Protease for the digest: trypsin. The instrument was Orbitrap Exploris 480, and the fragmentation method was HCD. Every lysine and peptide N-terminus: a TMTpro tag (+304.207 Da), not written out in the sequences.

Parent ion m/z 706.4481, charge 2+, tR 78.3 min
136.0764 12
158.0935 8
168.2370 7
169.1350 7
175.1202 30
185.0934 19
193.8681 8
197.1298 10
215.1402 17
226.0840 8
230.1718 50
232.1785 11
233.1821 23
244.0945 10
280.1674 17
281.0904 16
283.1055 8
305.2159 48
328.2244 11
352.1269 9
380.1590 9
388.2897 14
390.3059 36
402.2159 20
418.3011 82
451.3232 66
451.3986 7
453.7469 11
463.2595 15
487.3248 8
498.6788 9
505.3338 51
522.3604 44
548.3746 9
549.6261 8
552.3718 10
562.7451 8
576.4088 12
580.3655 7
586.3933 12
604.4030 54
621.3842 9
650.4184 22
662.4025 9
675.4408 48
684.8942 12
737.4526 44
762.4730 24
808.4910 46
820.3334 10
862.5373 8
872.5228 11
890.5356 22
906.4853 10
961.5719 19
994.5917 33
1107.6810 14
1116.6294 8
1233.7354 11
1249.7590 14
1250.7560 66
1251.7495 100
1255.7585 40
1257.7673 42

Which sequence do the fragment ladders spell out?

The precursor ion at m/z 706.4481 carries charge 2+, so its neutral mass is 1410.882 Da.

y series, reading in from the C-terminus, initial value water plus a proton (19.018):
y1 451.3232: +432.3054 = K(+304.21)
y2 522.3604: +71.0372 = A
y3 650.4184: +128.0580 = Q
y4 737.4526: +87.0342 = S
y5 808.4910: +71.0384 = A
y7 994.5917: +186.1007 = a gap that may be S + V (this step gives no order)
MH+ minus the last y ion: 417.30 = L/I with the terminal +304.21

b ions: N-terminus first, starting mass one proton (1.007):
b1 418.3011: +417.2938 = L/I with the terminal +304.21
b2 505.3338: +87.0327 = S
b3 604.4030: +99.0692 = V
b4 675.4408: +71.0378 = A
b5 762.4730: +87.0322 = S
b6 890.5356: +128.0626 = Q
b7 961.5719: +71.0363 = A
Delta mass, final b ion to full peptide (MH+ minus water): 432.31 = K(+304.21)

The peptide comes out as LSVASQAK, calculated mass 1410.869 Da. These steps cannot tell L from I.

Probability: 0.99
Assigned peaks:
tag ion: 305.2159
a1: 390.3059
b1: 418.3011
y1: 451.3232
b2-H2O: 487.3248
b2: 505.3338
y2: 522.3604
a3: 576.4088
b3-H2O: 586.3933
b3: 604.4030
y3: 650.4184
b4: 675.4408
y4: 737.4526
b5: 762.4730
y5: 808.4910
a6: 862.5373
b6-H2O: 872.5228
b6: 890.5356
b7: 961.5719
y7: 994.5917